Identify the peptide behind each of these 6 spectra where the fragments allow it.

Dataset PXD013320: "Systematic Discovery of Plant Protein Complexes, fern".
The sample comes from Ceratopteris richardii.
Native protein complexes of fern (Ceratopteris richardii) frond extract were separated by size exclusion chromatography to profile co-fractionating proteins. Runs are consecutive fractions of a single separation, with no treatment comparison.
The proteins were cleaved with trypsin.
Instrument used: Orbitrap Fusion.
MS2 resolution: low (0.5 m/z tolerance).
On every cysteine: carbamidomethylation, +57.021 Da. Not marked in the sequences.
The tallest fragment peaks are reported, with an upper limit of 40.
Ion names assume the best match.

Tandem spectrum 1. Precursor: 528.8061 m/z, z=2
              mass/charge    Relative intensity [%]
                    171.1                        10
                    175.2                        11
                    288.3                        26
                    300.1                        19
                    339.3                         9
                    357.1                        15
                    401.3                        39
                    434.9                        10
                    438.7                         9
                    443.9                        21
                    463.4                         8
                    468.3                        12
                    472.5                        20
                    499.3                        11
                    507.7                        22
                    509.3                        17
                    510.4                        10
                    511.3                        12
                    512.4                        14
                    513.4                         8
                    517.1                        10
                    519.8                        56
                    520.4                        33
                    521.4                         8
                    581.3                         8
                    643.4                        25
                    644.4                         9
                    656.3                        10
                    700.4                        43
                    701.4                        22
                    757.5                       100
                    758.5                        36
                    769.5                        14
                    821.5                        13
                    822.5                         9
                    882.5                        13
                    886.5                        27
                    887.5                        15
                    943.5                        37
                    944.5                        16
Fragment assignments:
175.2,y1 +R
288.3,y2 +L
401.3,y3 +L
643.4,y5 +LE
700.4,y6 +G
757.5,y7 +G
886.5,y8 +E
443.9,y8 2+
943.5,y9 +G
472.5,y9 2+
171.1,b2 +LG
300.1,b3 +E
357.1,b4 +G
656.3,b7 +GLE
769.5,b8 +L
882.5,b9 +L
512.4,y4-H2O
339.3,b4-H2O
509.3,b6-H2O
499.3,a6
519.8,precursor-H2O 2+
644.4,y5 isotope
701.4,y6 isotope
758.5,y7 isotope
887.5,y8 isotope
944.5,y9 isotope
Possible identities:
  LGEGGLELLR (0.99)

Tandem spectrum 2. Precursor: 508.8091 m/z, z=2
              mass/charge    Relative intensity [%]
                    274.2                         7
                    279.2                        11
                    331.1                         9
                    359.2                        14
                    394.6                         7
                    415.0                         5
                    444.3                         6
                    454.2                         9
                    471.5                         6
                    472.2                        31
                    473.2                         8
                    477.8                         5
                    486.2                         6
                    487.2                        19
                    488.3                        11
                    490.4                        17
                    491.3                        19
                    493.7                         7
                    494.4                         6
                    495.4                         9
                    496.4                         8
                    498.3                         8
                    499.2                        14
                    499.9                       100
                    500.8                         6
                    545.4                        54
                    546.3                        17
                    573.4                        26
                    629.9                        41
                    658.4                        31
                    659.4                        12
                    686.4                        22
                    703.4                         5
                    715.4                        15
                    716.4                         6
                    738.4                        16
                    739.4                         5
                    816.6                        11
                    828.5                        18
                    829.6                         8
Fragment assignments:
274.2,y2 +VR
488.3,y4 +TL
545.4,y5 +G
658.4,y6 +L
828.5,y8 +GL
359.2,b4
472.2,b5 +L
454.2,b5-H2O
331.1,a4
444.3,a5
715.4,a8
499.9,precursor-H2O 2+
473.2,b5 isotope
546.3,y5 isotope
659.4,y6 isotope
829.6,y8 isotope
Possible identities:
  STGLLGTLVR (0.99)

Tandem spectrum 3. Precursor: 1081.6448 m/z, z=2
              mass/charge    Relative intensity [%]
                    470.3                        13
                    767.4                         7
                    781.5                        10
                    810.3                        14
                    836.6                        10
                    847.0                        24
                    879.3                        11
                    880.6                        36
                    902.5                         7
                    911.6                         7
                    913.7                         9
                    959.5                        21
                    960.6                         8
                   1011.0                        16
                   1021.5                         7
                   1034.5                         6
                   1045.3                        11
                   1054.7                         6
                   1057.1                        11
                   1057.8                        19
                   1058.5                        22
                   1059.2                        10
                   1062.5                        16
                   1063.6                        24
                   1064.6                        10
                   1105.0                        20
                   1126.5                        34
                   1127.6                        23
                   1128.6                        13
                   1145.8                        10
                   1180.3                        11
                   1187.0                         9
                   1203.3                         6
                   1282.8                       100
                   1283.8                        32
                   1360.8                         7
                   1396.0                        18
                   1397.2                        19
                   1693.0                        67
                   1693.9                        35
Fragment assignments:
902.5,y8
959.5,y9 +G
1282.8,y12 +PLI
1396.0,y13 +I
1693.0,y16 +PEA
847.0,y16 2+
470.3,b5
767.4,b8 +PEA
880.6,b9 +I
1054.7,y10-H2O
960.6,y9 isotope
1283.8,y12 isotope
1693.9,y16 isotope
Possible identities:
  IVTGVPEAIPLIGSSVVELLR (0.90)

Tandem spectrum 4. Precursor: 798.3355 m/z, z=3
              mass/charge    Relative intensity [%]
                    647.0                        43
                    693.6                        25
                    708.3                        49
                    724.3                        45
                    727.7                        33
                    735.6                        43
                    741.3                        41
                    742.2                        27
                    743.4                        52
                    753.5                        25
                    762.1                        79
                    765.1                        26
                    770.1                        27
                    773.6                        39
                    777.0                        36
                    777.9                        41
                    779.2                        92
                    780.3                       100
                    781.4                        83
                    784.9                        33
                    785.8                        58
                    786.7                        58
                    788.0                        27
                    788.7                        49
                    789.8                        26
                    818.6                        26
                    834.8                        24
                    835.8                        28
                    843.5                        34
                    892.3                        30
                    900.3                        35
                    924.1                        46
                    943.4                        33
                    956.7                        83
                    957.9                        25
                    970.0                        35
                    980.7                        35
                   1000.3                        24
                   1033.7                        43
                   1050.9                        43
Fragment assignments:
708.3,y6
779.2,y7 +A
843.5,b14 2+
892.3,y8 or b15 2+
Possible identities:
  FFGM(ox)DNQM(ox)GDYYIAPAFMDK (0.60)

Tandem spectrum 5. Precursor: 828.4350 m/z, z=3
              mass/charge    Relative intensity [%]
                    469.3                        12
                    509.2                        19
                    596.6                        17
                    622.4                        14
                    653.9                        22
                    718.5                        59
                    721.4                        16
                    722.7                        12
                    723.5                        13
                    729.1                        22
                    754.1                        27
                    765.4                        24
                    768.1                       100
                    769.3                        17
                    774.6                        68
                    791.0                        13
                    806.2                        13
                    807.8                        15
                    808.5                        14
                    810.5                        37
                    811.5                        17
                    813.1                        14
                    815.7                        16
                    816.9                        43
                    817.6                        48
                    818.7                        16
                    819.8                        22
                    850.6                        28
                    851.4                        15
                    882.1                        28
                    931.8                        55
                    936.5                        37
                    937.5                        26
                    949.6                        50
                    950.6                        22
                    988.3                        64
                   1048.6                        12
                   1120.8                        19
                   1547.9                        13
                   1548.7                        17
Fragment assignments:
509.2,y4
622.4,y5 +L
721.4,y6 +V
850.6,y7 +E
949.6,y8 +V
1048.6,y9 +V
1547.9,y14
774.6,y14 2+
936.5,b8
596.6,b11 2+ +PAS
653.9,b12 2+ +D
718.5,b13 2+ +E
768.1,b14 2+ +V
817.6,b15 2+ +V
882.1,b16 2+ +E
931.8,b17 2+ +V
988.3,b18 2+ +L
765.4,y14-H2O 2+
808.5,b15-H2O 2+
851.4,y7 isotope
937.5,b8 isotope
950.6,y8 isotope
Possible identities:
  RPLFGHDLPASDEVVEVLNTFK (0.90)

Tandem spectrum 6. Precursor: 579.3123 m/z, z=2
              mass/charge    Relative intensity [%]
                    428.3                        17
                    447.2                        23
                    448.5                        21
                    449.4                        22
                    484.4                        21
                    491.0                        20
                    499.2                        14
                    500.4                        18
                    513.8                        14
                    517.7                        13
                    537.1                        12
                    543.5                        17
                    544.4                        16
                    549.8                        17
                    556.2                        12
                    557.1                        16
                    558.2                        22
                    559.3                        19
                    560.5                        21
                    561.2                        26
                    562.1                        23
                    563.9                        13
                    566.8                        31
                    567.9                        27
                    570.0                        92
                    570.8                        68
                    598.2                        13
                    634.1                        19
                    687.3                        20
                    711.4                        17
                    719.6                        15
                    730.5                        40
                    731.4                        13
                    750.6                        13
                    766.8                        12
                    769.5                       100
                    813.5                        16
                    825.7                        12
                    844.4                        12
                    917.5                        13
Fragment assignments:
447.2,y4
560.5,y5 +L
730.5,y7 +AV
428.3,b5
499.2,b6 +A
598.2,b7 +V
711.4,b8 +L
570.0,precursor-H2O 2+
731.4,y7 isotope
Possible identities:
  GDAAIAVLEGNK (0.90)